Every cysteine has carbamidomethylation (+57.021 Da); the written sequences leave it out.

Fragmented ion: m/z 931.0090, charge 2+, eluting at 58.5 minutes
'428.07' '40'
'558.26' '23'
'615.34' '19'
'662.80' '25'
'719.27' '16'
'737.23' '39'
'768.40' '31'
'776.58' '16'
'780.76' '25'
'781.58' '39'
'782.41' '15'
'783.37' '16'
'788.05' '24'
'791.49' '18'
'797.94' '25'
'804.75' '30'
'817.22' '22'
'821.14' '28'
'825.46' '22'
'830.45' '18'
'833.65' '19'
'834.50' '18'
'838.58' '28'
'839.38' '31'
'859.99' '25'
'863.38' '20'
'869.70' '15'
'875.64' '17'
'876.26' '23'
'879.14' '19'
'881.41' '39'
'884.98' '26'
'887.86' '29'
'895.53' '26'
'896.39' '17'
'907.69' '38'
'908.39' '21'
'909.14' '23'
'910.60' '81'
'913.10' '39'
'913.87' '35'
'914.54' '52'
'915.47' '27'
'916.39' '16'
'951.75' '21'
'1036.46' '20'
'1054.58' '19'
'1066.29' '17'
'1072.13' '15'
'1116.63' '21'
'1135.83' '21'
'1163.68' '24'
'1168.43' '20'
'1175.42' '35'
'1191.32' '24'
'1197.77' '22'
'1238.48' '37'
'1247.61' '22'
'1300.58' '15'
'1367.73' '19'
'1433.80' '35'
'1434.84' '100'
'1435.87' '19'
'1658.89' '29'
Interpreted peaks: b4 = 428.07, y6 = 558.26, y7 = 615.34, b8 = 768.40, y16++ = 781.58, y17++ = 839.38, b9 = 915.47, b9 M+1 = 916.39, y15 = 1433.80, y17-H2O = 1658.89
Proposed peptide: SPDKPVGSFLFAGPTGVGK (very high)
Mods: none
Formula: C86H133N21O25
Precursor mass error: +13.6 ppm
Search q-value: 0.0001
Neutral mass: 1860.003 Da
Order taken from the database: S1-P2, P5-S8, L10-A12, P14-K19

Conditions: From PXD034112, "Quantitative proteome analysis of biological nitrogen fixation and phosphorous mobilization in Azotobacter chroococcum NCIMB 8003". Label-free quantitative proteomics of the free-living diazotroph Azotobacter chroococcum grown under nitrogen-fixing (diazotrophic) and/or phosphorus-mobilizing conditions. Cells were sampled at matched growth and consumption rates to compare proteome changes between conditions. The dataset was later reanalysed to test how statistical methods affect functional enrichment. Conditions of this sample: organism: Azotobacter chroococcum; strain: NCIMB 8003; material: cells. The peptides result from digestion with trypsin. The peptide ions were fragmented by CID; the mass spectrometer was Orbitrap Fusion. Fragment tolerance: 0.5 m/z.